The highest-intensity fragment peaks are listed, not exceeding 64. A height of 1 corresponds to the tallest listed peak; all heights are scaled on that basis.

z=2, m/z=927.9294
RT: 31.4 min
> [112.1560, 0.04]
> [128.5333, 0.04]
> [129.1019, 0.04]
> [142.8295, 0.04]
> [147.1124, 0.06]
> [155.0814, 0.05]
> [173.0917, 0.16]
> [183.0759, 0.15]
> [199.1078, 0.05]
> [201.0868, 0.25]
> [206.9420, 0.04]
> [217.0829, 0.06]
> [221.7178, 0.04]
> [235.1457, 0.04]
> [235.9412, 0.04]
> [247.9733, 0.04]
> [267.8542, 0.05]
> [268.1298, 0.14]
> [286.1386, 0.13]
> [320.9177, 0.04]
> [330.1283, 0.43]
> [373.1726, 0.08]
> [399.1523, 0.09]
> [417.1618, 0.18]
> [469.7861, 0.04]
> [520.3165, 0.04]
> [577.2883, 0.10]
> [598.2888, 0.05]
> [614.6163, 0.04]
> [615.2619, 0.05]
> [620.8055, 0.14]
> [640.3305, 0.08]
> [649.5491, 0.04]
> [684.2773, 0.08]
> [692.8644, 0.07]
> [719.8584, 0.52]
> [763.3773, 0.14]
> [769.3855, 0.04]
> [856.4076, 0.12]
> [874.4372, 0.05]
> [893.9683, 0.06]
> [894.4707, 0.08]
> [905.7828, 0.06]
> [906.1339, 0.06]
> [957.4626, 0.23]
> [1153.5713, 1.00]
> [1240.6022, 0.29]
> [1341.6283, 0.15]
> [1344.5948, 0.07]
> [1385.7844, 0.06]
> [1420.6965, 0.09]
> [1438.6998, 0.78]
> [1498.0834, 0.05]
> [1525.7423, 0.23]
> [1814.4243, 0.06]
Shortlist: {"[Acetyl]-SAESPTSPVTSETGSTFK": "99%"}
Monoisotopic mass: 1853.8531 Da
Mass error: -4.8 ppm
Intensity explained: 82%
Bonds covered: 11 of 17
Source protein: A-kinase anchor protein 12 (AKAP12, Q02952)
Position in protein: 280-297
Observed mass: 1853.844 Da
Order taken from the database: S1-A2, P8-V9, T13-F17
Assigned peaks: 129.1019 (y1-H2O) | 147.1124 (y1) | 173.0917 (a2) | 183.0759 (b2-H2O) | 199.1078 (internal PT) | 201.0868 (b2) | 217.0829 (internal ES) | 268.1298 (internal SPT-H2O) | 286.1386 (internal SPT) | 330.1283 (b3) | 373.1726 (internal SPTS) | 399.1523 (b4-H2O) | 417.1618 (b4) | 577.2883 (y11 2+) | 615.2619 (b6) | 620.8055 (y12 2+) | 640.3305 (y6) | 684.2773 (b7-H2O) | 719.8584 (y14 2+) | 763.3773 (y15 2+) | 769.3855 (y7) | 856.4076 (y8) | 957.4626 (y9) | 1153.5713 (y11) | 1240.6022 (y12) | 1341.6283 (y13) | 1420.6965 (y14-H2O) | 1438.6998 (y14) | 1525.7423 (y15)

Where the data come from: Material from Homo sapiens was analysed. Enzyme: trypsin. MS2 fragmentation method: HCD.